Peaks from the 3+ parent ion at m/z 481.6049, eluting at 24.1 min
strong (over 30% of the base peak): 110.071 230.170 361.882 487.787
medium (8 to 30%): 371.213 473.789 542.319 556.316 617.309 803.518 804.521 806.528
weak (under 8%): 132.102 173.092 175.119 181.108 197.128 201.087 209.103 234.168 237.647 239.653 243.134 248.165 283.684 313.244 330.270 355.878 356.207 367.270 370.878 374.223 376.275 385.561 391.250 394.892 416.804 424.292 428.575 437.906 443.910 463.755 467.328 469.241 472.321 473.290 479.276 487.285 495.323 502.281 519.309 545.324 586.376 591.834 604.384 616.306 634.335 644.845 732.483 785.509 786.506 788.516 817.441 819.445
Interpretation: (+229.16)-GSQDK(+229.16)HAEL
Confidence in the match: high
Runners-up: none
Modified residues: a TMT 6/10/11-plex tag on the N-terminus and a TMT 6/10/11-plex tag on K5 | Theoretical neutral mass: 1441.7931 Da | Precursor error: -0.1 ppm | Explained intensity: 53% | Cleavages seen: 7 of 8 | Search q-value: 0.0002 | From protein: Pyrethroid hydrolase Ces2a (Ces2a, Q8QZR3) | Order taken from the database: G1-S2
Labelled peaks:
  110.071 H immonium
  132.102 y1
  173.092 int AE-CO
  181.108 int HA-CO
  201.087 int AE
  209.103 int HA
  230.170 intact tag
  243.134 y2-H2O
  374.223 b2
  467.328 int K(+229.16)H-CO
  469.241 y4
  473.290 int DK(+229.16)
  479.276 b5-NH3²⁺
  487.787 b5²⁺
  495.323 int K(+229.16)H
  502.281 b3
  556.316 b6²⁺
  591.834 b7²⁺
  617.309 b4

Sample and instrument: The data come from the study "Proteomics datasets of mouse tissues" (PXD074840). Biological source: Mus musculus. Experimental condition: strain: C57BL/6N; sex: male and female mixed in TMT set. The peptides come from proteins digested with trypsin. Note that the data were acquired on Orbitrap Exploris 240 with HCD fragmentation.